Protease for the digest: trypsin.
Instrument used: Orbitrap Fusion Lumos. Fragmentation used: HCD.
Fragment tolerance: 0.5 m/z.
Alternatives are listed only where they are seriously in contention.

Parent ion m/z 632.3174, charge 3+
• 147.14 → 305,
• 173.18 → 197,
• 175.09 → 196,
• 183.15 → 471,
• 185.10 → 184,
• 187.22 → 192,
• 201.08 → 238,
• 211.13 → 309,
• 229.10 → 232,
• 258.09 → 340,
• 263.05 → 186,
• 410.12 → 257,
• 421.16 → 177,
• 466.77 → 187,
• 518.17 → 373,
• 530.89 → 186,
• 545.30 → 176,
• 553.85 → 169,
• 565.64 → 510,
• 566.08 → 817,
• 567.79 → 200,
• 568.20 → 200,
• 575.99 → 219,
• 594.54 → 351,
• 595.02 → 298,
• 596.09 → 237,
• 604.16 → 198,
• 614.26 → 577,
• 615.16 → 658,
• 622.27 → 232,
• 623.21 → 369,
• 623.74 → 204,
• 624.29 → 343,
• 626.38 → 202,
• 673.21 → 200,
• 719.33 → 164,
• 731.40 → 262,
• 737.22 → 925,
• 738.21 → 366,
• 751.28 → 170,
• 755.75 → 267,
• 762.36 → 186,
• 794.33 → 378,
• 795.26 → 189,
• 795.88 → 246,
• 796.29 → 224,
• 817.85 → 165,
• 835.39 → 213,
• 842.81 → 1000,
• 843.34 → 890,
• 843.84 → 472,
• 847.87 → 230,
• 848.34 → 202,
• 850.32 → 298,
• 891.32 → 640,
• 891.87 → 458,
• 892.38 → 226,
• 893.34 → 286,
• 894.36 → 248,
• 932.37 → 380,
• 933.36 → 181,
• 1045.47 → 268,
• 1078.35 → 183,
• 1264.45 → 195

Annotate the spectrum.
147.14 [y1+]; 622.27 [y6+]; 737.22 [y7+]; 850.32 [y8+]; 1078.35 [y10+]; 1264.45 [y11+]; 751.28 [y13++]; 794.33 [y14++]; 842.81 [y15++]; 891.32 [y16++]; 594.54 [y16+++]; 211.13 [b2+]; 932.37 [b8+]; 466.77 [b8++]; 1045.47 [b9+]; 518.17 [y5-NH3+]; 604.16 [y6-H2O+]; 719.33 [y7-H2O+]; 623.74 [y11-H2O++]; 673.21 [y12-H2O++]; 183.15 [a2+]; 626.38 [parent-H2O+++]; 738.21 [y7+ isotope]; 933.36 [b8+ isotope]

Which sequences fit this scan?
1. LPPSHVWDLLDSM[Oxidation]GPSK (99%)

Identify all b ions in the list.
b2, b8 and b9.

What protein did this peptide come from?
SPOC domain-containing protein 1 (Spocd1, B1ASB6), residues 728 to 744.

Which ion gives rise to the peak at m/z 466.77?
For m/z 466.77, the assignment is b8++: the first 8 residues (LPPSHVWD), charge 2+.

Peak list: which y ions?
y1, y6, y7, y8, y10, y11, y13, y14, y15 and y16.